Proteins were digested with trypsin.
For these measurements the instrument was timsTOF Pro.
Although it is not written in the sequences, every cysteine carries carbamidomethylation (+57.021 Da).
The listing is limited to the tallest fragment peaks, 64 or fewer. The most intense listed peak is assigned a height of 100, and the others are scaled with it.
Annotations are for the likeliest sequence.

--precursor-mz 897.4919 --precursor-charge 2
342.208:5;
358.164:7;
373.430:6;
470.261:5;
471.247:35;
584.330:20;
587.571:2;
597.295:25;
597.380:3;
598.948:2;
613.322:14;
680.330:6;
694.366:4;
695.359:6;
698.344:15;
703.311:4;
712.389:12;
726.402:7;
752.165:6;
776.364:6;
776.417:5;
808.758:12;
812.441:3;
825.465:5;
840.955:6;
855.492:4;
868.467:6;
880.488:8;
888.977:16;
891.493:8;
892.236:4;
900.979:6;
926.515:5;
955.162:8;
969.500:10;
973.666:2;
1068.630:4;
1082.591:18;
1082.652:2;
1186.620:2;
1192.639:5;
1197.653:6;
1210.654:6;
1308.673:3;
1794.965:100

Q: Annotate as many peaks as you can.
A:
358.164 → EEV internal
470.261 → EVIQ internal
471.247 → b4
584.330 → b5
597.295 → y5
680.330 → y6-H2O
694.366 → b6-H2O
695.359 → b6-NH3
698.344 → y6
712.389 → b6
776.417 → y14^2
825.465 → b7
840.955 → y15^2
868.467 → y8
888.977 → p-NH3^2
926.515 → b8
969.500 → y9
1082.591 → y10
1192.639 → y11-H2O
1197.653 → b11
1210.654 → y11

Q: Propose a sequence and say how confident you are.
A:
1) IEEVIQLTGLTPESHK: 0.99

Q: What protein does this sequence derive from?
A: Gliding motility protein (gldA, O30489), residues 110 to 125 (other genes whose proteins hold it: 1).

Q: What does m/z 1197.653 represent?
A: The m/z 1197.653 peak is b11, meaning the first 11 residues (IEEVIQLTGLT), charge 1+.

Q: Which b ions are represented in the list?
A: b4, b5, b6, b7, b8 and b11.